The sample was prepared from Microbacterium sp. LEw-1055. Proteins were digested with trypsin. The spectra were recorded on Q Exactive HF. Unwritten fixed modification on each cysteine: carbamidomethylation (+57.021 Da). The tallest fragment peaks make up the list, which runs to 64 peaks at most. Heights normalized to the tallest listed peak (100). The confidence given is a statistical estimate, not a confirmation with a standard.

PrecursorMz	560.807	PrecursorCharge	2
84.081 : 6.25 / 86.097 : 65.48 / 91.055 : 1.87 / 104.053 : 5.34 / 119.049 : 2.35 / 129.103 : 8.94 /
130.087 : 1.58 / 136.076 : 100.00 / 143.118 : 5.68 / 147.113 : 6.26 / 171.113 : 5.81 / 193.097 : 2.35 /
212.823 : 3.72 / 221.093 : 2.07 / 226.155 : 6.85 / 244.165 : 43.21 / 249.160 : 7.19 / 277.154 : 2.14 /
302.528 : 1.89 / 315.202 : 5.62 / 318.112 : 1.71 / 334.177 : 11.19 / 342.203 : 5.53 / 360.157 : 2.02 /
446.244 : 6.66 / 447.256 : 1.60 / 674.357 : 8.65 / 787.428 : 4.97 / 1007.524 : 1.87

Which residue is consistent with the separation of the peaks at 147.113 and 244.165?
Observed 97.052, residue mass 97.053, matched to proline (P).

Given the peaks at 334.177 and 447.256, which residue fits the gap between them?
Subtraction gives 113.079, which matches the residue mass of leucine or isoleucine (L/I) (113.084).

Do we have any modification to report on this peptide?
No, there is none to report.

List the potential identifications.
LGYLLDMAPK, probability 0.99

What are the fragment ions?
* 136.076 = Imm-Y
* 86.097 = Imm-L/I
* 244.165 = y2
* 334.177 = b3
* 129.103 = y1-H2O
* 674.357 = y6
* 249.160 = internal YL-CO
* 226.155 = y2-H2O
* 446.244 = y4
* 147.113 = y1
* 84.081 = Imm-K-NH3
* 171.113 = b2
* 143.118 = a2
* 315.202 = y3
* 342.203 = internal LLD
* 104.053 = Imm-M
* 193.097 = internal GY-CO
* 277.154 = internal YL
* 221.093 = internal GY
* 360.157 = internal LDM
* 1007.524 = y9
* 318.112 = internal DMA
* 447.256 = b4
* 130.087 = y1-NH3

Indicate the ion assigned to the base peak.
The ion Imm-Y gives the peak at m/z 136.076; it corresponds to the immonium ion of tyrosine.